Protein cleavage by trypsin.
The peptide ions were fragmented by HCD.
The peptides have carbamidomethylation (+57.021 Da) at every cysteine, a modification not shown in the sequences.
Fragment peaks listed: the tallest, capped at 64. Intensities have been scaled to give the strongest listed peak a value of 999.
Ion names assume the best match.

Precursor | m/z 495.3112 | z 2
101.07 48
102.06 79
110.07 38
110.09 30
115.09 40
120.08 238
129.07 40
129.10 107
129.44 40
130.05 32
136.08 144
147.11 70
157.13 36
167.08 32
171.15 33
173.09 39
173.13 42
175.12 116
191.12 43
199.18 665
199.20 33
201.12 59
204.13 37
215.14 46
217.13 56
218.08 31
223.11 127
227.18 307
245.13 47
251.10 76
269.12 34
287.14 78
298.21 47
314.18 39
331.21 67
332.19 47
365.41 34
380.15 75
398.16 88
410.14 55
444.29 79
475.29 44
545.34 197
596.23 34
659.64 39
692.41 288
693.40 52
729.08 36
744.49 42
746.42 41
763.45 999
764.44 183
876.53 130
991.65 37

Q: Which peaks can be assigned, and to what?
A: 175.12 [y1+] | 331.21 [y3+] | 444.29 [y4+] | 545.34 [y5+] | 692.41 [y6+] | 763.45 [y7+] | 876.53 [y8+] | 227.18 [b2+] | 298.21 [b3+] | 314.18 [y3-NH3+] | 746.42 [y7-NH3+] | 199.18 [a2+] | 215.14 [internal TL] | 120.08 [Imm-F]

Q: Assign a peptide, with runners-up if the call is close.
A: LLAFTLGVR
Conf.: 99%
Close rivals: nothing close